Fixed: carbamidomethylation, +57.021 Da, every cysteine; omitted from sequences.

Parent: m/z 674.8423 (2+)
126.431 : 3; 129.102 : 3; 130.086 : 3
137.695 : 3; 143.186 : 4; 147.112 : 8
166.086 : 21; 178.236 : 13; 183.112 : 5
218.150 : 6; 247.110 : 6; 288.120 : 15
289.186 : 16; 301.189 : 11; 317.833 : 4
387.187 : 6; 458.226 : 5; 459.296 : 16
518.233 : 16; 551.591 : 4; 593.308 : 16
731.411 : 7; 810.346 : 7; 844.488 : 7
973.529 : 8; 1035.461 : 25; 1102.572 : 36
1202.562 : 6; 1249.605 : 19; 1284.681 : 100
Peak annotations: 147.112 is y1 | 844.488 is y7 | 973.529 is y8 | 1102.572 is y9 | 1249.605 is y10 | 247.110 is b2 | 1202.562 is b10 | 129.102 is y1-H2O | 130.086 is y1-NH3 | 183.112 is b2-CH4SO
Leading candidate: VM[Oxidation]EEIEREGIK (confidence 0.99)
Elemental formula: C56H97N15O21S
Cleavages seen: 5 of 10
Observed mass: 1347.670 Da
Residues the ladder does not order: I5-I10

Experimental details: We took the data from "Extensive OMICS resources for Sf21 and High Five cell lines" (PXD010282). The study's record names Spodoptera frugiperda and Trichoplusia ni. Recorded for this sample: strain: High Five; material: cells; extract: tryptic peptides, high pH reversed-phase prefractionated; method: MaxQuant Andromeda peak list, HCD FTMS. Peptides were generated by digestion with trypsin. Peaks come from MaxQuant's processed lists, in which most multiply charged fragments are given as 1+.